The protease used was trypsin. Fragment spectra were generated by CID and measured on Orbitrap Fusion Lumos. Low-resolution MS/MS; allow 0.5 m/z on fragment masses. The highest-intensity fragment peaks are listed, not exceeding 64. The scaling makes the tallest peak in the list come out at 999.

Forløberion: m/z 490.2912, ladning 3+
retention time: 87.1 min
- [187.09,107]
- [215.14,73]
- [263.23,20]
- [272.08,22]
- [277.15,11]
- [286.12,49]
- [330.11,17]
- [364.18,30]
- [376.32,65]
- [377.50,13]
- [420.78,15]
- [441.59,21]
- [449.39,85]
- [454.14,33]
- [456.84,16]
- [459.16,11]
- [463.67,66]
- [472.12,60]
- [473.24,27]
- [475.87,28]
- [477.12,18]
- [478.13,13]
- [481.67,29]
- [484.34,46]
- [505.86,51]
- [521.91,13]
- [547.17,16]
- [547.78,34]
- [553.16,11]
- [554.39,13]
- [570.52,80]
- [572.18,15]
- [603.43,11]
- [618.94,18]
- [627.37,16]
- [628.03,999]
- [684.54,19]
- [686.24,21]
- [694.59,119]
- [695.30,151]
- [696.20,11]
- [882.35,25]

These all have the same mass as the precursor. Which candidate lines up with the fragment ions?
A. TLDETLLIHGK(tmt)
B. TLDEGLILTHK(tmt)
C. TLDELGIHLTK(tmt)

TLDELGIHLTK(tmt), candidate C.

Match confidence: firm, 99%
Explained peaks:
376.32  y1
364.18  y4²⁺
449.39  y6²⁺
505.86  y7²⁺
570.52  y8²⁺
628.03  y9²⁺
215.14  b2
187.09  a2
484.34  prec-H2O³⁺
377.50  y1 13C